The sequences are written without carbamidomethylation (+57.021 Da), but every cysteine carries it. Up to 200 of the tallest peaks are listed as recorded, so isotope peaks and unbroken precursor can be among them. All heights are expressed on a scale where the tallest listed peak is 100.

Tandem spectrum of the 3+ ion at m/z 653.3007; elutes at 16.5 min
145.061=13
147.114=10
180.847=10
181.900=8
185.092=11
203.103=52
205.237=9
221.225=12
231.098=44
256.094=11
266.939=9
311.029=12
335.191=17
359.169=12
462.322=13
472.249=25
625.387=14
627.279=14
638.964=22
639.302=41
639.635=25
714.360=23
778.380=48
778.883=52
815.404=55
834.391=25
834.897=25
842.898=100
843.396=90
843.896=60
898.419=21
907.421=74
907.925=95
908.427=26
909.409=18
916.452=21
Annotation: {"145.061": "b1", "147.114": "y1", "185.092": "internal-TT-H2O", "203.103": "internal-TT", "231.098": "internal-ET", "256.094": "b2-H2O", "335.191": "y3", "472.249": "y4", "714.360": "y6", "778.380": "y13^2", "778.883": "y13^2 isotope", "815.404": "y7", "834.391": "y14-NH3^2", "834.897": "y14-NH3^2 isotope", "842.898": "y14^2", "843.396": "y14^2 isotope", "843.896": "y14^2 2nd isotope", "898.419": "y15-H2O^2", "907.421": "y15^2", "907.925": "y15^2 isotope", "908.427": "y15^2 2nd isotope", "916.452": "y8"}
Best candidate: [Carbamyl]-TEEERPQETTNQHSTK (almost certain, 99%)
Modifications: carbamylation on the N-terminus; Calculated mass: 1956.8773 Da; Precursor mass error: +1.5 ppm; Explained intensity: 81%; Source protein: Pre-mRNA cleavage complex 2 protein Pcf11 (PCF11, O94913); Position in protein: 561-576; Neutral mass: 1956.880 Da; Order not fixed by the main ion series: E4-E8, N11-Q12, S14-T15

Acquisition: Material from Homo sapiens was analysed. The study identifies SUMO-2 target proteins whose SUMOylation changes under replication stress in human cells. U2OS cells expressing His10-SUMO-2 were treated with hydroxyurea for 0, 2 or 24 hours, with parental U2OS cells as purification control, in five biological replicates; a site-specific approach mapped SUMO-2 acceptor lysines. The sample: strain: U2OS; treatment: hydroxyurea; time: 24 h; extract: His10-SUMO-2 conjugate purification (denaturing). For digestion, trypsin was used. Acquired with HCD fragmentation.